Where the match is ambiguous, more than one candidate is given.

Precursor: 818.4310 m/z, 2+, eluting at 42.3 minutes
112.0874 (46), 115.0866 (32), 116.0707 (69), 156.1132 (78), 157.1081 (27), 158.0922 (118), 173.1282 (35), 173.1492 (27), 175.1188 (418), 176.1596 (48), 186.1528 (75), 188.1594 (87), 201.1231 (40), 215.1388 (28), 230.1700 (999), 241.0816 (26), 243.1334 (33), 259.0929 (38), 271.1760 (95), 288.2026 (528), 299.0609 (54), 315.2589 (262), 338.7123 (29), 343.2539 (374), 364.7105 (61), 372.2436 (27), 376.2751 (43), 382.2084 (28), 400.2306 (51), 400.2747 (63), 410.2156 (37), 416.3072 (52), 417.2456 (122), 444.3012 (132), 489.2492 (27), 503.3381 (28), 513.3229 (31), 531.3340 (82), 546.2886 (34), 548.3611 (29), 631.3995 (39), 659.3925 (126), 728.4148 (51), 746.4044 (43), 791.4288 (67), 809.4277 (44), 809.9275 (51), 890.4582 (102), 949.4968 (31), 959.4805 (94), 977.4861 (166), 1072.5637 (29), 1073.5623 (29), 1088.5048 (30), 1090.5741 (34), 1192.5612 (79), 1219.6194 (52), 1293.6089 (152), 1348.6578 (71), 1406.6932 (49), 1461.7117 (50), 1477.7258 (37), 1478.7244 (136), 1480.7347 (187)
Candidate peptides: {"(+229.16)-LTSQC(+57.02)ASLEELR": "99%"}
Chemical formula: C65[13C]4H119N18[15N]O24S; Calculated mass: 1634.8501 Da; Matched intensity: 77%; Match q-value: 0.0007; Protein: Protein adenylyltransferase SelO, mitochondrial (Selenoo, Q9DBC0); Protein positions: 481-492; Observed mass: 1634.847 Da
Fragment assignments:
112.0874 46 immonium R-NH3
115.0866 32 n/a
116.0707 69 n/a
156.1132 78 n/a
157.1081 27 y(1)-H2O
158.0922 118 y(1)-NH3
173.1282 35 int SL-CO
173.1492 27 n/a
175.1188 418 y(1)
176.1596 48 n/a
186.1528 75 n/a
188.1594 87 n/a
201.1231 40 int SL
215.1388 28 int LE-CO
230.1700 999 tag ion
241.0816 26 int EE-H2O
243.1334 33 int LE
259.0929 38 int EE
271.1760 95 y(2)-NH3
288.2026 528 y(2)
299.0609 54 n/a
315.2589 262 a(1)
338.7123 29 n/a
343.2539 374 b(1)
364.7105 61 n/a
372.2436 27 n/a
376.2751 43 n/a
382.2084 28 n/a
400.2306 51 n/a
400.2747 63 n/a
410.2156 37 n/a
416.3072 52 a(2)
417.2456 122 y(3)
444.3012 132 b(2)
489.2492 27 n/a
503.3381 28 a(3)
513.3229 31 b(3)-H2O
531.3340 82 b(3)
546.2886 34 y(4)
548.3611 29 n/a
631.3995 39 a(4)
659.3925 126 b(4)
728.4148 51 n/a
746.4044 43 y(6)
791.4288 67 n/a
809.4277 44 p-H2O²⁺
809.9275 51 p-H2O²⁺+i
890.4582 102 b(6)
949.4968 31 a(7)
959.4805 94 b(7)-H2O
977.4861 166 b(7)
1072.5637 29 b(8)-H2O
1073.5623 29 b(8)-H2O+i
1088.5048 30 y(9)-NH3
1090.5741 34 b(8)
1192.5612 79 y(10)
1219.6194 52 b(9)
1293.6089 152 y(11)
1348.6578 71 b(10)
1406.6932 49 n/a
1461.7117 50 n/a
1477.7258 37 n/a
1478.7244 136 n/a
1480.7347 187 n/a

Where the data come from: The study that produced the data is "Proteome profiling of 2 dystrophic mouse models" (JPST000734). This one is from Mus musculus. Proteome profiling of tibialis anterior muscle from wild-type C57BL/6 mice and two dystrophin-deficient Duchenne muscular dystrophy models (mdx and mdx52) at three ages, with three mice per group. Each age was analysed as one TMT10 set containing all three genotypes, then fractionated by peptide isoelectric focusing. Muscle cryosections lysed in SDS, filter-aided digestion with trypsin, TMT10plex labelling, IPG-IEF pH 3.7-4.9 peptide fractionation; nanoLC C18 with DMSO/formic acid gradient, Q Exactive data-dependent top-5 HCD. Recorded for this sample: strain: C57BL/6 background; material: tibialis anterior muscle; health: mixed: healthy and Duchenne muscular dystrophy models; multiplexed genotypes: wild type, mdx, mdx52 (3 mice each); fraction: IEF fraction 50. Proteolysis: trypsin. Note that the data were acquired on Q Exactive with HCD fragmentation.